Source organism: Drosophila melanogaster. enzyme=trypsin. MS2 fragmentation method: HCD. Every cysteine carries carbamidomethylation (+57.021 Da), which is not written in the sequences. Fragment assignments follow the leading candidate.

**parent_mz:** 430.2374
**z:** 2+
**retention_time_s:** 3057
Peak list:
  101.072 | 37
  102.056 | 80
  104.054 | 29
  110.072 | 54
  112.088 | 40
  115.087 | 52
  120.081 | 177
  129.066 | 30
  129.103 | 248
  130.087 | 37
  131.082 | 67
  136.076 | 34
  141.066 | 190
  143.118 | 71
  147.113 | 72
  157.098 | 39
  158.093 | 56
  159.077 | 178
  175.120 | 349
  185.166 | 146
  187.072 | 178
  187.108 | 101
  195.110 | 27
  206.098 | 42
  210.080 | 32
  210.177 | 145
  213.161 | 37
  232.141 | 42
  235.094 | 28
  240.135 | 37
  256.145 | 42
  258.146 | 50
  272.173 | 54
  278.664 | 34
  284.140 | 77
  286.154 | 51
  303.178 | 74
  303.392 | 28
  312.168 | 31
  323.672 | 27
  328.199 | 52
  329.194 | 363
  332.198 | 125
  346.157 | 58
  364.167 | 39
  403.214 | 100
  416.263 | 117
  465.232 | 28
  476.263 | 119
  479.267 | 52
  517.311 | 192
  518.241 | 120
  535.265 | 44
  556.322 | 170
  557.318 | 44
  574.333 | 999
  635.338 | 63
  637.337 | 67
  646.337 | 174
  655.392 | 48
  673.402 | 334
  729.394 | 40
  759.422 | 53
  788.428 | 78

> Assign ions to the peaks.
imm Q at 101.072; imm R-NH3 at 112.088; internal-VG-CO at 129.103; internal-VG at 157.098; y1-NH3+ at 158.093; a2+ at 159.077; y1+ at 175.120; b2+ at 187.072; a3+ at 258.146; y5-H2O++ at 278.664; y2-NH3+ at 286.154; y2+ at 303.178; y6-H2O++ at 328.199; y3+ at 416.263; y4+ at 517.311; y5-H2O+ at 556.322; y5+ at 574.333; y6-H2O+ at 655.392; y6+ at 673.402; y7+ at 788.428

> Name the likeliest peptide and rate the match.
ADVGTLQR
P(correct): 0.99

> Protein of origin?
Delta(3,5)-Delta(2,4)-dienoyl-CoA isomerase, mitochondrial (Dmel\CG9577, Q9W5W8), residues 190 to 197.

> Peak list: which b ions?
b2.

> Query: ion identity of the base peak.
It is y5+ at m/z 574.333: the last 5 residues (GTLQR), charge 1+.